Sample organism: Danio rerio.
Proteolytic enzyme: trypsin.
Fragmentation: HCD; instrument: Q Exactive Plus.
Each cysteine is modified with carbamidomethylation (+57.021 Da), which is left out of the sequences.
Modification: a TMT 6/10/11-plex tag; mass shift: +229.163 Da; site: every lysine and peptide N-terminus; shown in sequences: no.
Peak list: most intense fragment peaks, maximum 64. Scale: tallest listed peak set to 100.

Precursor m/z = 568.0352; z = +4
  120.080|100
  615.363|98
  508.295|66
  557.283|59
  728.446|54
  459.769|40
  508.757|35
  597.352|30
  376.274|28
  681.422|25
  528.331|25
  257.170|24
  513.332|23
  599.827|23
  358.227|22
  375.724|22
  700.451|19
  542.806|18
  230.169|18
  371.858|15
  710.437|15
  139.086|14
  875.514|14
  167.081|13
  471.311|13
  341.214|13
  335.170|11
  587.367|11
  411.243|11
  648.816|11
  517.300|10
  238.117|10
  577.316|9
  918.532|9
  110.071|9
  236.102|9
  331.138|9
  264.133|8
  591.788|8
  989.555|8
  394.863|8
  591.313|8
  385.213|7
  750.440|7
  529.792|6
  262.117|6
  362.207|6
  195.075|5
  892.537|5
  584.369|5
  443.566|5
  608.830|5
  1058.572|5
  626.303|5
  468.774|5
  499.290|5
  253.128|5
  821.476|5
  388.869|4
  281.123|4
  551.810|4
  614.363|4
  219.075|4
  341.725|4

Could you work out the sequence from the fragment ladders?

With m/z 568.0352 and charge 4+, the precursor has a neutral mass of 2268.112 Da.

In the y series, reading runs from the C-terminus and begins at water plus a proton (19.018):
y1 376.274: +357.256 = K(+229.16)
y2 513.332: +137.058 = H
y3 584.369: +71.037 = A
y4 681.422: +97.053 = P
From: last y ion; to: whole peptide (MH+); difference: 1587.70 = a gap (residues unknown)

Reading from the N-terminal end, the b series starts at a proton (1.007):
b1 358.227: +357.220 = Q with the terminal +229.16
b2 471.311: +113.084 = L/I
b3 528.331: +57.020 = G
b4 615.363: +87.032 = S
b5 728.446: +113.083 = L/I
b6 875.514: +147.068 = F
b7 989.555: +114.041 = N

Given the precursor mass, the b ion at 989.555 and the y ion at 681.422 break bonds that are 599.15 apart: a gap (residues unknown)

Combined: QLGSLFN<gap 599.15>PAHK. These steps give only the mass of each gap. Any L could be I.

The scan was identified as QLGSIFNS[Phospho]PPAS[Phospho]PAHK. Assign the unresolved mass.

- S[Phospho]PPAS[Phospho]: calculated 599.139, observed 599.15
The peptide's calculated mass is 2268.111 Da.

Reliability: confident, 99%
Explained peaks: 120.080 = imm F; 615.363 = b4; 508.295 = y8-H3PO4++; 557.283 = y8++; 728.446 = b5; 459.769 = y7-H3PO4++; 508.757 = y7++; 597.352 = b4-H2O; 376.274 = y1; 681.422 = y4; 528.331 = b3; 257.170 = y2++; 513.332 = y2; 358.227 = b1; 375.724 = y5-H3PO4++; 700.451 = a5; 230.169 = intact tag; 371.858 = y8+++; 710.437 = b5-H2O; 875.514 = b6; 471.311 = b2; 341.214 = y4++; 587.367 = a4; 411.243 = y6-H3PO4++; 648.816 = y10-H3PO4++; 918.532 = y7-H3PO4; 110.071 = imm H; 591.788 = y9-H3PO4++; 989.555 = b7; 750.440 = y5-H3PO4; 262.117 = FN internal; 584.369 = y3; 1058.572 = b8-H3PO4; 821.476 = y6-H3PO4